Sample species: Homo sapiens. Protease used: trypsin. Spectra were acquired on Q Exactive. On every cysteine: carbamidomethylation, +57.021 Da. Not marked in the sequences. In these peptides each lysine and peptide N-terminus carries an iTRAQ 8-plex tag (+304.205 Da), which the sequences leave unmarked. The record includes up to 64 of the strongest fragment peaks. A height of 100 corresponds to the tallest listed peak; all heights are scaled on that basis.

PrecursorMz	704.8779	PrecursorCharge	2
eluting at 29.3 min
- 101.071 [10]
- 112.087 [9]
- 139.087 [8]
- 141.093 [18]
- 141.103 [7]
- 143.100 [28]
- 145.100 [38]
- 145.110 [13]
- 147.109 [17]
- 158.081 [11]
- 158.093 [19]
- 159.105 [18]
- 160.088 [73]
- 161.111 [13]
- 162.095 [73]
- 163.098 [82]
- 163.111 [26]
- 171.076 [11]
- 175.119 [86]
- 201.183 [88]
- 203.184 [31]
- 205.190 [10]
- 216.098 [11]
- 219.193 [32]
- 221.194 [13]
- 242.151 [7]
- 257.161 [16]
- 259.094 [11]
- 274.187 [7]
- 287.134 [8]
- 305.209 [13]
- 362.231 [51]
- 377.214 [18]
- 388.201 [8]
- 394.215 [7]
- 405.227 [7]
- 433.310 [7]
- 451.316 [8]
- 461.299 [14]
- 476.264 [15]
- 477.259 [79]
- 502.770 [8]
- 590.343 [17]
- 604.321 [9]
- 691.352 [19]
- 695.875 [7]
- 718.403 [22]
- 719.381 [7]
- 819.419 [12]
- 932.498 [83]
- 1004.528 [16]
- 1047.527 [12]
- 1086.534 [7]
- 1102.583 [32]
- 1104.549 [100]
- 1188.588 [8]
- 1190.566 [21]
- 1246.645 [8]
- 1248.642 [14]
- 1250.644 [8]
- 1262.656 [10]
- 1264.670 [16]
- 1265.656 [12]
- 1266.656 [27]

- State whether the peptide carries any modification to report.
  No.

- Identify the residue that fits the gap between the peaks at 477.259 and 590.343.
  The observed gap, 113.084, agrees with the residue mass of leucine or isoleucine (L/I), 113.084.

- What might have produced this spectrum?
  1. GDLQSQAMVR - 99%

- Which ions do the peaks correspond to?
  175.12 = y1 | 932.50 = y8 | 477.26 = b2 | 362.23 = b1 | 718.40 = b4 | 158.09 = y1-NH3 | 691.35 = y6 | 590.34 = b3 | 257.16 = y2-NH3 | 1004.53 = b7 | 476.26 = y4 | 1047.53 = y9 | 819.42 = y7 | 101.07 = imm. Q | 604.32 = y5 | 112.09 = imm. R-NH3 | 388.20 = y3-NH3 | 287.13 = int SQA | 405.23 = y3 | 274.19 = y2 | 695.88 = p-H2O²⁺

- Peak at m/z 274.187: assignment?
  The peak at m/z 274.187 is assigned to y2, which represents the last 2 residues (VR), charge 1+.

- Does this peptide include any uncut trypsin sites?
  It has none.